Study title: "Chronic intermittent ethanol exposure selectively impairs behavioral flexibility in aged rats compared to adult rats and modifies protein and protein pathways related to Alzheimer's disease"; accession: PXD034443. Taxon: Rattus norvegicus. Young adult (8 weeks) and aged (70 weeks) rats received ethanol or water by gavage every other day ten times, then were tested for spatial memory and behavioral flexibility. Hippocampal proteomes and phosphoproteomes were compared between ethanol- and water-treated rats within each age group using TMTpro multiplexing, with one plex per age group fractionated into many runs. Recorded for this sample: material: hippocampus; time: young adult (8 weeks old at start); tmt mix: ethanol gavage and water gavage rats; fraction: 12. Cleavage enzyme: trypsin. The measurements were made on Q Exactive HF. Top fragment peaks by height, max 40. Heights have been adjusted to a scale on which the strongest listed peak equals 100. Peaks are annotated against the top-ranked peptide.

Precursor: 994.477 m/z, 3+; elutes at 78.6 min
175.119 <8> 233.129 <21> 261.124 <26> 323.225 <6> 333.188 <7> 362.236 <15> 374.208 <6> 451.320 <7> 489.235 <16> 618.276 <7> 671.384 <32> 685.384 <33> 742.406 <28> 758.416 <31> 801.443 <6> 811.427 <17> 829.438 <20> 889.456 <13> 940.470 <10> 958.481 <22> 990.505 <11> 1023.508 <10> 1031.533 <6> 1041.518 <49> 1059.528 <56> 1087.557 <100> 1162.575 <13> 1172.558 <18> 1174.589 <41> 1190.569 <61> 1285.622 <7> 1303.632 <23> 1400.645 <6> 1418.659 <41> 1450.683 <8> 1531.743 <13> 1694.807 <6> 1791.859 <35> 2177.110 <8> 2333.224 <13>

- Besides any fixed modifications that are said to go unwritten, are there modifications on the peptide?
  Yes, it is modified: a TMTpro tag on the N-terminus.

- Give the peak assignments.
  [(175.12, "y1"), (333.19, "y3"), (671.38, "y6"), (758.42, "y7"), (889.46, "y8"), (990.51, "y9"), (1087.56, "y10"), (1174.59, "y11"), (1303.63, "y12"), (1418.66, "y13"), (1531.74, "y14"), (1694.81, "y15"), (1791.86, "y16"), (362.24, "b1"), (685.38, "b4"), (742.41, "b5"), (829.44, "b6"), (958.48, "b7"), (1059.53, "b8"), (1190.57, "b9"), (1450.68, "b11"), (1285.62, "y12-H2O"), (1400.65, "y13-H2O"), (811.43, "b6-H2O"), (940.47, "b7-H2O"), (1041.52, "b8-H2O"), (1172.56, "b9-H2O"), (801.44, "a6"), (1031.53, "a8"), (1162.58, "a9"), (233.13, "int. PY-CO"), (261.12, "int. PY"), (374.21, "int. PYI"), (489.24, "int. PYID"), (618.28, "int. PYIDE")]

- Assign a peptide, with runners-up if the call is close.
  (+304.21)-GPPEGSETMPYIDESPTMSPQLSAR (prob. 99%)

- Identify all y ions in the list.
  y1, y3, y6, y7, y8, y9, y10, y11, y12, y13, y14, y15 and y16.